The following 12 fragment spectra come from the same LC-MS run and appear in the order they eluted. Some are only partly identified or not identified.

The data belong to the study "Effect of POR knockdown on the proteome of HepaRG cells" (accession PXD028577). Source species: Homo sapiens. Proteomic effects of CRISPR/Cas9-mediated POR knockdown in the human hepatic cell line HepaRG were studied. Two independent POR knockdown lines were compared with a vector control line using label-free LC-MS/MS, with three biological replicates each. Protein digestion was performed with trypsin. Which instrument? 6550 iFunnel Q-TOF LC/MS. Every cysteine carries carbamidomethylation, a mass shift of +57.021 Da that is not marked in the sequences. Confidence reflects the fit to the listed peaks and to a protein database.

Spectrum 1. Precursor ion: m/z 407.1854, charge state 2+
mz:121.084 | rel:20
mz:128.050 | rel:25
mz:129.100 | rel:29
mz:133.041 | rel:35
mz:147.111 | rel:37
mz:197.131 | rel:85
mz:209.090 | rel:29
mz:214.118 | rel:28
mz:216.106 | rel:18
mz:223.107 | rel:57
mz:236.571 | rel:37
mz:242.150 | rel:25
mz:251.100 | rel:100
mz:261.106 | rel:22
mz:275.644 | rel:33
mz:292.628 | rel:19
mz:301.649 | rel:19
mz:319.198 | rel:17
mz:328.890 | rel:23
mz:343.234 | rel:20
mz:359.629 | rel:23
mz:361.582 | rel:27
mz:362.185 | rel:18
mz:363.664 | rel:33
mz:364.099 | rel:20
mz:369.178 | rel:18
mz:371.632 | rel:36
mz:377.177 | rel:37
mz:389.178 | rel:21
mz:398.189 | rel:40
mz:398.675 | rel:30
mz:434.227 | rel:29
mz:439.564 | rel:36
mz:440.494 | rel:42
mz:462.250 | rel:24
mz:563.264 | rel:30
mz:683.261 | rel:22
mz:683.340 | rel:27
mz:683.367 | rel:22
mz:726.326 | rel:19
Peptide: SYEDATK
P(correct): 0.99
Mods: none
Precursor mass error: +1.3 ppm
Protein's organism: Homo sapiens
What each peak is: 129.10 (y1-H2O), 147.11 (y1), 223.11 (a2), 251.10 (b2), 319.20 (y3), 363.66 (y6++), 398.68 (p-NH3++), 434.23 (y4), 563.26 (y5), 726.33 (y6)

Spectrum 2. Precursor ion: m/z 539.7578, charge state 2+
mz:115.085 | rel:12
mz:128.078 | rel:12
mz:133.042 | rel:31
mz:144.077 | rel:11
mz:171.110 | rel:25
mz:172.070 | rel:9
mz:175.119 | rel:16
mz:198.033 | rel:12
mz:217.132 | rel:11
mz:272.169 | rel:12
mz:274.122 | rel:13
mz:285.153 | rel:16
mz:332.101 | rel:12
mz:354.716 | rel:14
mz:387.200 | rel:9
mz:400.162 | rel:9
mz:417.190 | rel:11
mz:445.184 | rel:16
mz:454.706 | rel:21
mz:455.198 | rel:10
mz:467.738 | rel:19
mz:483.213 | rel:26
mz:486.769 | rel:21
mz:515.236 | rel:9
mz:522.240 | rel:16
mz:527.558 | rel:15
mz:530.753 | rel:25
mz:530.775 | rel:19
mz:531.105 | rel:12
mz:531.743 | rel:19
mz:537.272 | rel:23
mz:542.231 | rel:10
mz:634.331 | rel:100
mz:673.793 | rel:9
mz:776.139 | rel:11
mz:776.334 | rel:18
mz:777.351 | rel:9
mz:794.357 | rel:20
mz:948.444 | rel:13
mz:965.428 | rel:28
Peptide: IGNCPFSQR
P(correct): 0.99
Mods: only the fixed ones
Precursor mass error: -1.4 ppm
What each peak is: 133.04 (immonium C(cam)), 144.08 (internal-GN-CO), 171.11 (b2), 172.07 (internal-GN), 175.12 (y1), 285.15 (b3), 332.10 (internal-GNC), 417.19 (a4), 445.18 (b4), 454.71 (y7++), 483.21 (y8++), 530.75 (p-H2O++), 537.27 (y4), 542.23 (b5), 634.33 (y5), 776.33 (b7), 794.36 (y6), 965.43 (y8)

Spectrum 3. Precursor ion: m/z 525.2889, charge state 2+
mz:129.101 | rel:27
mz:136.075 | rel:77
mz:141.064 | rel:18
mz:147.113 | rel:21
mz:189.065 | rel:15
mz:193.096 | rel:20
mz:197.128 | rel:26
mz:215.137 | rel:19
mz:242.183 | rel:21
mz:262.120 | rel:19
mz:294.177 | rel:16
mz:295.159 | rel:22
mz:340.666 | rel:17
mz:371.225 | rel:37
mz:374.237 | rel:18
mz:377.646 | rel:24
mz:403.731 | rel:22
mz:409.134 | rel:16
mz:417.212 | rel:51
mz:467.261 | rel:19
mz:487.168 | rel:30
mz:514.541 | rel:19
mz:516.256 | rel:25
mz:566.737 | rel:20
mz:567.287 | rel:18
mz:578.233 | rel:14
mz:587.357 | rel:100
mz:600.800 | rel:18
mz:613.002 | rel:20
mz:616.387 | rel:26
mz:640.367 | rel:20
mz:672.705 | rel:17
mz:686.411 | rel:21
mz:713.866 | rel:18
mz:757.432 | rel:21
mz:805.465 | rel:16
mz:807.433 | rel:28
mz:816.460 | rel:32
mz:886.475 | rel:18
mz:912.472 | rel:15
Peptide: EIGYPVMIK
P(correct): 0.90
Mods: none
Precursor mass error: +0.5 ppm
Protein's organism: Homo sapiens
What each peak is: 129.10 (y1-H2O), 136.08 (immonium Y), 147.11 (y1), 215.14 (a2), 294.18 (y5++), 417.21 (internal-GYPV), 587.36 (y5), 807.43 (y7)

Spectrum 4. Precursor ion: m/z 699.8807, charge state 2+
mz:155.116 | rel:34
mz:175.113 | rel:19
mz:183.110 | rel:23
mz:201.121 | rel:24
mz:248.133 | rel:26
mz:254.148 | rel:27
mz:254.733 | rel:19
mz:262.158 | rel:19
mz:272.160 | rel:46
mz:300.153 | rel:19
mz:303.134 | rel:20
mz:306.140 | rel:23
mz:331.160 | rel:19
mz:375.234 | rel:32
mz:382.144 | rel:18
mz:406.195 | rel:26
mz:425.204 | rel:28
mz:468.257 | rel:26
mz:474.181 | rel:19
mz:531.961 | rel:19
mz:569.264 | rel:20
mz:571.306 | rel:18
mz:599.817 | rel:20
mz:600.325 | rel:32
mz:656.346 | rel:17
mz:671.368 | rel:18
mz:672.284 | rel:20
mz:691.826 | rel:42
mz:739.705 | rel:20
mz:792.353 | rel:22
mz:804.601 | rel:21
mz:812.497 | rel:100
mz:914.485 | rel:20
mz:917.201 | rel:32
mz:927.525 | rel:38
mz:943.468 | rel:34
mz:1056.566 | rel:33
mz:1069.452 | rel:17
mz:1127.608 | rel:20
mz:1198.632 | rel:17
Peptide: LSAAEDPLVQSLR
P(correct): 0.99
Mods: none
Precursor mass error: -3.3 ppm
Protein's organism: Homo sapiens
What each peak is: 183.11 (b2-H2O), 201.12 (b2), 254.15 (b3-H2O), 272.16 (b3), 375.23 (y3), 812.50 (y7), 927.53 (y8), 1056.57 (y9), 1127.61 (y10), 1198.63 (y11)

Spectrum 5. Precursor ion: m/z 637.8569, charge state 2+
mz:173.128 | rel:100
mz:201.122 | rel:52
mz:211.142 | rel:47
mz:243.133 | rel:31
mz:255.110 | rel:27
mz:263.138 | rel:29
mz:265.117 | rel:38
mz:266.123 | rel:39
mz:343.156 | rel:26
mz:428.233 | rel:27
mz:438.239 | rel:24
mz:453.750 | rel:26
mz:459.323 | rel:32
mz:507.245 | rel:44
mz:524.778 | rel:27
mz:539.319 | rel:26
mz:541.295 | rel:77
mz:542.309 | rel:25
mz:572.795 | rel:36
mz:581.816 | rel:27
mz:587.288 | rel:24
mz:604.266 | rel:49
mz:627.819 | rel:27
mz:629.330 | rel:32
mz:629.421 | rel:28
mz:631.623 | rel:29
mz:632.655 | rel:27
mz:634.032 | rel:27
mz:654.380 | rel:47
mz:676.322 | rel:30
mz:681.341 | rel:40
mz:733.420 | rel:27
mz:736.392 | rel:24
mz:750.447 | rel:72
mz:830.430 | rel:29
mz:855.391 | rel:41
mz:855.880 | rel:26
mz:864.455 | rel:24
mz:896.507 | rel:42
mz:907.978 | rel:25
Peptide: TYIELLPPAEK with an M+1 precursor
P(correct): 0.85
Lower-ranked matches: anything else 0.15
Mods: none
What each peak is: 265.12 (b2), 507.25 (b4), 541.30 (y5), 654.38 (y6), 733.42 (b6), 750.45 (y7-NH3), 896.51 (y8)

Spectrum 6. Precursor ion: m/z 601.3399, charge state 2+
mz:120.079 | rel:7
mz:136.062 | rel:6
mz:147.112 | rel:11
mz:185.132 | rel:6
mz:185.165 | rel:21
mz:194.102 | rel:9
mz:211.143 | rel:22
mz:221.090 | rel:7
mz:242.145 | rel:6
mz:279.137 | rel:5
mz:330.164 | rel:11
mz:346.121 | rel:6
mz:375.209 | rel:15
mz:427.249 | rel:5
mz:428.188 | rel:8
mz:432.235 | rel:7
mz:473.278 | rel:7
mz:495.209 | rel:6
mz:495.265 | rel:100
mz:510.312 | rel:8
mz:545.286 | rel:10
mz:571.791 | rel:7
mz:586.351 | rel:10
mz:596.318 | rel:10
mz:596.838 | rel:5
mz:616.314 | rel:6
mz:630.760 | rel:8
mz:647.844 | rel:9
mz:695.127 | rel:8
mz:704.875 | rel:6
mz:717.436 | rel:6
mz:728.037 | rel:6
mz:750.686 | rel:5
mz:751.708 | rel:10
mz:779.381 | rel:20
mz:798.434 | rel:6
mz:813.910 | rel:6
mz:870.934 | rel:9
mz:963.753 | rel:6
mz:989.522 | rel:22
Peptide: VIPLYAPLCR
P(correct): 0.90
Mods: only the fixed ones
Precursor mass error: -3.0 ppm
Protein's organism: Homo sapiens
What each peak is: 185.17 (a2), 211.14 (internal-IP), 495.27 (y8++), 545.29 (y4), 586.35 (b5), 616.31 (y5), 779.38 (y6), 989.52 (y8)

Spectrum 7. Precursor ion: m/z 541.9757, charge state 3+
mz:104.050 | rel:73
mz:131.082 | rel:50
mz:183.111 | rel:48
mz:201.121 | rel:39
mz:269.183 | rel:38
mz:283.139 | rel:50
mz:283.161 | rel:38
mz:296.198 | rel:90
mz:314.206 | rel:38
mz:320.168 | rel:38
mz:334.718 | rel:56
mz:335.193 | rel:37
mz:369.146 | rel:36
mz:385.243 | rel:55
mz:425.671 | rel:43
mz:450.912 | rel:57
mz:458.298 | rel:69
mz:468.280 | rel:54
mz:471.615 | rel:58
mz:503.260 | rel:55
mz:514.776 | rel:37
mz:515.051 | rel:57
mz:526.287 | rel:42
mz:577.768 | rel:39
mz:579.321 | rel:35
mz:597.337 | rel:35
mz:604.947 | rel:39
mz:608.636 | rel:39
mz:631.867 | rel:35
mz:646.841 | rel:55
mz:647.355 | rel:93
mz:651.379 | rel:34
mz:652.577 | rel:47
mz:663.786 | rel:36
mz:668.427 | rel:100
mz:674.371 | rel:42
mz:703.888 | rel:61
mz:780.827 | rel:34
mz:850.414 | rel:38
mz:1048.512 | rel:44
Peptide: ISLPGQMAGTPITPLK
P(correct): 0.90
Mods: none
Precursor mass error: -0.8 ppm
Protein's organism: Homo sapiens
What each peak is: 104.05 (immonium M), 183.11 (b2-H2O), 201.12 (b2), 283.14 (internal-PGQ), 296.20 (b3-H2O), 314.21 (b3), 334.72 (y6++), 385.24 (y7++), 458.30 (y4), 468.28 (b5), 579.32 (b6-NH3), 647.36 (y13-NH3++), 668.43 (y6), 703.89 (y14-NH3++)

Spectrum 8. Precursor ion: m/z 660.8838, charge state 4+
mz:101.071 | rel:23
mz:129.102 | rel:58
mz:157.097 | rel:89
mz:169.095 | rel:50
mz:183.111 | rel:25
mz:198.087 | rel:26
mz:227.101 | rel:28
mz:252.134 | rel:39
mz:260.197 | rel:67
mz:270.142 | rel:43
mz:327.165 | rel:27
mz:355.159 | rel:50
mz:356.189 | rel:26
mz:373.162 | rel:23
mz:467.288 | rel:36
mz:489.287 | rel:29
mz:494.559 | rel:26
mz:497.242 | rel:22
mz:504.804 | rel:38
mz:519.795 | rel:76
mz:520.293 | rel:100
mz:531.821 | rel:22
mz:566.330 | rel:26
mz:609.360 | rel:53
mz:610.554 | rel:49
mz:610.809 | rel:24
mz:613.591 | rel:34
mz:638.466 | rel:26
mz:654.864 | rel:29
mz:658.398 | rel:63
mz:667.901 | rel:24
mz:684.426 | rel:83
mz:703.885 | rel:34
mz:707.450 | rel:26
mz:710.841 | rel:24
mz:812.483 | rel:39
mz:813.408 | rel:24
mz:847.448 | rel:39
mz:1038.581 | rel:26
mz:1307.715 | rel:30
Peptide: GVAGALRPLVQATVPATPEQPVLDLK
P(correct): 0.90
Mods: none
Precursor mass error: +1.9 ppm
What each peak is: 101.07 (immonium Q), 129.10 (a2), 157.10 (b2), 169.10 (internal-PA), 227.10 (internal-PE), 252.13 (internal-PAT-H2O), 260.20 (y2), 270.14 (internal-PAT), 355.16 (internal-PEQ), 356.19 (b5), 519.80 (y9++), 531.82 (b11++), 609.36 (b13-NH3++), 658.40 (b14-H2O++), 684.43 (y6), 703.89 (y13++), 812.48 (y7), 1038.58 (y9), 1307.72 (y12)

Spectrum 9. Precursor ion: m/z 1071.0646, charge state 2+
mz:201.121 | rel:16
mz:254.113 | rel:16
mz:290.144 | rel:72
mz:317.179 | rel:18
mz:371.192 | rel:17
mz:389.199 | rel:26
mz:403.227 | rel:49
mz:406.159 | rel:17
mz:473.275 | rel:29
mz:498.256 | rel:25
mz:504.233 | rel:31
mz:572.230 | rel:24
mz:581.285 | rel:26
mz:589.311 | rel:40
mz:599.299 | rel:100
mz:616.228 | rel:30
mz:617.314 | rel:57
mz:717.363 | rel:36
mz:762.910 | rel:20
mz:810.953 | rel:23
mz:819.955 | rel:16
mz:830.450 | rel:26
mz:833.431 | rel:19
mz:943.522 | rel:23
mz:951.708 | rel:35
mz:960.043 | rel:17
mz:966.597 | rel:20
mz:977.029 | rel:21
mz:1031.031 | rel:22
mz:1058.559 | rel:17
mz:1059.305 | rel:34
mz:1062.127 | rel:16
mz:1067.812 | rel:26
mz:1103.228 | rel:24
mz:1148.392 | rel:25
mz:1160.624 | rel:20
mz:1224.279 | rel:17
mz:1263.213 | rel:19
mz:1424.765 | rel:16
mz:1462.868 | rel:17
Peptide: TSTVDLPIENQLLWQIDR
P(correct): 0.99
Mods: none
Precursor mass error: -0.8 ppm
Protein's organism: Homo sapiens
What each peak is: 201.12 (internal-TV), 290.14 (y2), 371.19 (b4-H2O), 389.20 (b4), 403.23 (y3), 504.23 (b5), 599.30 (b6-H2O), 617.31 (b6), 717.36 (y5), 762.91 (y12++), 810.95 (y13-NH3++), 830.45 (y6), 943.52 (y7), 977.03 (y16++), 1424.77 (b13)

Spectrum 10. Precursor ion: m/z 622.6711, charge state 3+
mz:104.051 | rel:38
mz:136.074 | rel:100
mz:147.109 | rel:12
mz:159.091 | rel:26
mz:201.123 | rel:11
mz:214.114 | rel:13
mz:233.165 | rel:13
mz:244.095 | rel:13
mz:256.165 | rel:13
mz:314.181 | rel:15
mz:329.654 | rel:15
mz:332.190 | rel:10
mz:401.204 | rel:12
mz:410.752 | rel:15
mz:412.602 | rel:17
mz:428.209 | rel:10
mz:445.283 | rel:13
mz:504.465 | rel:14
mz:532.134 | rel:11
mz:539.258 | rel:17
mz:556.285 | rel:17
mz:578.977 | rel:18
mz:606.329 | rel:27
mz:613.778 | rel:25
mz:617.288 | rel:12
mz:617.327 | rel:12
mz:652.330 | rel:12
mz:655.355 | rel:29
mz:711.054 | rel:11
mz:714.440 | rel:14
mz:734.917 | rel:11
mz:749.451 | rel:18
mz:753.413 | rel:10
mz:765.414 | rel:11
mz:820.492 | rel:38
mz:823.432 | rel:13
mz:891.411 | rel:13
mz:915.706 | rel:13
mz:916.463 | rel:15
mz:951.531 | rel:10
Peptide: VGVWNVPYMANVYLIK
P(correct): 0.90
Mods: none
Precursor mass error: +0.3 ppm
Protein's organism: Homo sapiens
What each peak is: 104.05 (immonium M), 136.07 (immonium Y), 159.09 (immonium W), 256.17 (b3), 410.75 (y7++), 539.26 (b5-NH3), 556.29 (b5), 606.33 (y10++), 655.36 (b6), 749.45 (y6), 820.49 (y7), 951.53 (y8)

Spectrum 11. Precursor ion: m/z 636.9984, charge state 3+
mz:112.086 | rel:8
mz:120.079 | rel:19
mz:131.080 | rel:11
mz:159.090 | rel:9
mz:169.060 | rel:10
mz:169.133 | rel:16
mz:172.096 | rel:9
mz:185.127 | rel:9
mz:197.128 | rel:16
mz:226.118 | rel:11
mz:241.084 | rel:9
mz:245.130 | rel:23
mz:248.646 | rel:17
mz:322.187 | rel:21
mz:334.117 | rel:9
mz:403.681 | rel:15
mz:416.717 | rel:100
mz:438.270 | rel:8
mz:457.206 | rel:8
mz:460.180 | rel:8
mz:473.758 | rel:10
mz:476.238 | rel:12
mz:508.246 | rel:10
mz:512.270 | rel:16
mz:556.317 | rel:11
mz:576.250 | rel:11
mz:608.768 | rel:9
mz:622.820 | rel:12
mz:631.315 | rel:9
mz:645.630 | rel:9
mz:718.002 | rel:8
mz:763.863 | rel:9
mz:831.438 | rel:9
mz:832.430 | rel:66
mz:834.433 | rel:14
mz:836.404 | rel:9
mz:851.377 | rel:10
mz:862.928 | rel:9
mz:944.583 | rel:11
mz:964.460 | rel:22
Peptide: RGFQEAFQLQLCQKR
P(correct): 0.55
Lower-ranked matches: LAMQEFMILPVGAANFR with an M+1 precursor 0.10; anything else 0.35
More than one peptide fits the precursor and some of the fragments.
What each peak is, taking the likeliest candidate: 112.09 (immonium R-NH3), 120.08 (immonium F), 172.10 (b3-H2O++), 245.13 (b4++), 631.32 (p-NH3+++), 832.43 (y6), 836.40 (b7), 964.46 (b8)

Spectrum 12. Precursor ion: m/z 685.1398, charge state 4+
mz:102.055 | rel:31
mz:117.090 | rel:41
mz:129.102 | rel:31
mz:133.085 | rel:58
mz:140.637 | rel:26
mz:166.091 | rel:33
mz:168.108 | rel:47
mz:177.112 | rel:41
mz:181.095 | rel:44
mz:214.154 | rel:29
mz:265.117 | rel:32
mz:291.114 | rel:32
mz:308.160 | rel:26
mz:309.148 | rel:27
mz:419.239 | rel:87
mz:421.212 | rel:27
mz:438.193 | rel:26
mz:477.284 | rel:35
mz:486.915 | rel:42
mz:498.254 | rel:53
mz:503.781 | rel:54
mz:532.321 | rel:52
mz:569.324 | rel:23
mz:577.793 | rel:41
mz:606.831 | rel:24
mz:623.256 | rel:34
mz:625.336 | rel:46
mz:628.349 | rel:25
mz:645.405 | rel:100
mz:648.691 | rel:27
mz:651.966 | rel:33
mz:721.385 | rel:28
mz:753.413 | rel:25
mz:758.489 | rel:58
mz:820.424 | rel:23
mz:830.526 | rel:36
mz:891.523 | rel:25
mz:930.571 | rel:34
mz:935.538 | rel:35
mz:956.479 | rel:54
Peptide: LHTYLAGEAPTLADLAAVTALLLPFR
P(correct): 0.90
Mods: none
Precursor mass error: +3.2 ppm
Protein's organism: Homo sapiens
What each peak is: 102.06 (immonium E), 419.24 (y3), 498.25 (internal-PTLAD), 532.32 (y4), 577.79 (b11++), 625.34 (b12-H2O++), 645.41 (y5), 758.49 (y6), 891.52 (y17++), 930.57 (y8), 956.48 (b9)